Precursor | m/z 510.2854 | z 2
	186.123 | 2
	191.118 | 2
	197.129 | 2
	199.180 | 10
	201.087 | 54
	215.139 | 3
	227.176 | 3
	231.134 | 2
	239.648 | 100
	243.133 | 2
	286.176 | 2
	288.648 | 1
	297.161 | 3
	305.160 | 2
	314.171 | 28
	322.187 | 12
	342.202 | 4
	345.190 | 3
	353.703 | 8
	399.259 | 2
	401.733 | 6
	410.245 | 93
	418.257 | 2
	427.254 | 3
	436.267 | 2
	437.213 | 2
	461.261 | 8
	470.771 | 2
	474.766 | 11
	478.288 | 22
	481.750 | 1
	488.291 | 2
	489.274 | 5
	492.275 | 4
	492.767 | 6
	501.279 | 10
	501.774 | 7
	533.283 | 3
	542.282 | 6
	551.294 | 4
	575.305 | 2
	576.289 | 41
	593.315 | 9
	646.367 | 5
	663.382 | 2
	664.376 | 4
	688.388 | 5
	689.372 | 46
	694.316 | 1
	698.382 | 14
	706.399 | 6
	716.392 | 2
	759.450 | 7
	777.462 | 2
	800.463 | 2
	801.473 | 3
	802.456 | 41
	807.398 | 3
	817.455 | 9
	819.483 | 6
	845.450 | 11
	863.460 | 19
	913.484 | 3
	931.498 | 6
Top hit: AELIDRFR (almost certain)
Calculated mass: 1018.5560 Da
Error: +0.3 ppm
Share of listed intensity explained: 72%
Backbone bonds with an ion: 7 of 7
Source protein: MICOS complex subunit MIC60 (CTHT_0073820, G0SHY5)
Peak labels: y6++ = 410.245; b2 = 201.087; y5-NH3 = 689.372; y6-NH3 = 802.456; y4-NH3 = 576.289; b3 = 314.171; y3 = 478.288; b6 = 698.382; y2 = 322.187; y7++ = 474.766; b7 = 845.450; int. LI-CO = 199.180; prec-H2O++ = 501.279; y4 = 593.315; a7 = 817.455; y3-NH3 = 461.261; y5++ = 353.703; prec-NH3++ = 501.774; y5 = 706.399; b5 = 542.282; y6 = 819.483; y7-NH3 = 931.498; y6-NH3++ = 401.733; y5-H2O = 688.388; int. LID = 342.202; int. LI = 227.176; int. EL-CO = 215.139; y6-H2O = 801.473; y4++ = 297.161; y5-NH3++ = 345.190; b4 = 427.254; a3 = 286.176; a4 = 399.259; y4-H2O = 575.305; int. EL = 243.133; y2-NH3 = 305.160; y4-NH3++ = 288.648

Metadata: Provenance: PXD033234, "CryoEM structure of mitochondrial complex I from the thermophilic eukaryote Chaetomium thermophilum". organism=Thermochaetoides thermophila. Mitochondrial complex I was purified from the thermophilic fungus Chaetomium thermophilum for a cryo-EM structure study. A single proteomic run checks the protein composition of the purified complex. Protease for the digest: trypsin. For these measurements the instrument was Orbitrap Fusion Lumos and fragmentation was done by HCD.